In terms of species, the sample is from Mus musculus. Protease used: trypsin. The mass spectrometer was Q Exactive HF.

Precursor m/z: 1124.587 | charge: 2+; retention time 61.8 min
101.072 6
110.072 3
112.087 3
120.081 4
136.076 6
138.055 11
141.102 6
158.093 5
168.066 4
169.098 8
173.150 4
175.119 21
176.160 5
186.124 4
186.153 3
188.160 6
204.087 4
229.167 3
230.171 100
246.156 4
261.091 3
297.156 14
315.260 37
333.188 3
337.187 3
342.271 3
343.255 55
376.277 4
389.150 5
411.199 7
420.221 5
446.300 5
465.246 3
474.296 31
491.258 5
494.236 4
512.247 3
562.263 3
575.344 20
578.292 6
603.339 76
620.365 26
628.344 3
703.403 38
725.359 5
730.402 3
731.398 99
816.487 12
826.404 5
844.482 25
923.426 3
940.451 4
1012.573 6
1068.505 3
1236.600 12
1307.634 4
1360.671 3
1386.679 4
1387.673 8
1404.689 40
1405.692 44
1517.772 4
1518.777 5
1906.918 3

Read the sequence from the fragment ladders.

Neutral mass 2247.159 Da (precursor m/z 1124.587, 2+).

Reading the y ions from the C-terminus, with water plus a proton (19.018) as the start:
y1 175.119: +156.101 = R
y2 246.156: +71.037 = A
y3 333.188: +87.032 = S
y4 420.221: +87.033 = S
y5 491.258: +71.037 = A
y6 578.292: +87.034 = S
y7 725.359: +147.067 = F
y8 826.404: +101.045 = T
y9 940.451: +114.047 = N
y10 1068.505: +128.054 = Q
y12 1236.600: +168.095 = maybe A + P; order not shown
y13 1307.634: +71.034 = A
y14 1404.689: +97.055 = P
y15 1517.772: +113.083 = L/I
Step from the last y ion to MH+: 730.39 = a stretch of undetermined residues

b fragments, read from the N-terminus, starting with one proton (1.007):
b1 343.255: +342.248 = L/I with the terminal +229.16
b2 474.296: +131.041 = M
b3 603.339: +129.043 = E
b4 731.398: +128.059 = Q
b5 844.482: +113.084 = L/I
b7 1012.573: +168.091 = maybe A + P; order not shown

So far the sequence reads (tmt)-LMEQLPA[gap 168.095]QNTFSASSAR, with masses in place of the unread parts. I and L are not distinguished.

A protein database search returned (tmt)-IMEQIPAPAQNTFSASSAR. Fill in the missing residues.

PA weighs 168.090, for the gap of 168.095.
Peptide mass: 2247.152 Da (calculated).

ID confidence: 99%
Fragment assignments: 175.119 is y1 | 246.156 is y2 | 333.188 is y3 | 420.221 is y4 | 491.258 is y5 | 578.292 is y6 | 725.359 is y7 | 826.404 is y8 | 940.451 is y9 | 1068.505 is y10 | 1236.600 is y12 | 1307.634 is y13 | 1404.689 is y14 | 1517.772 is y15 | 343.255 is b1 | 474.296 is b2 | 603.339 is b3 | 731.398 is b4 | 844.482 is b5 | 1012.573 is b7 | 158.093 is y1-17 | 923.426 is y9-17 | 1386.679 is y14-18 | 1387.673 is y14-17 | 315.260 is a1 | 446.300 is a2 | 575.344 is a3 | 703.403 is a4 | 816.487 is a5 | 141.102 is PA-28 internal | 169.098 is PA internal | 261.091 is ME internal | 297.156 is PAQ internal | 337.187 is PAPA internal | 389.150 is MEQ internal | 411.199 is PAQN internal | 465.246 is PAPAQ internal | 512.247 is PAQNT internal | 101.072 is immonium Q | 112.087 is immonium R-17 | 120.081 is immonium F | 230.171 is whole tag | 1405.692 is y14 13C | 1518.777 is y15 13C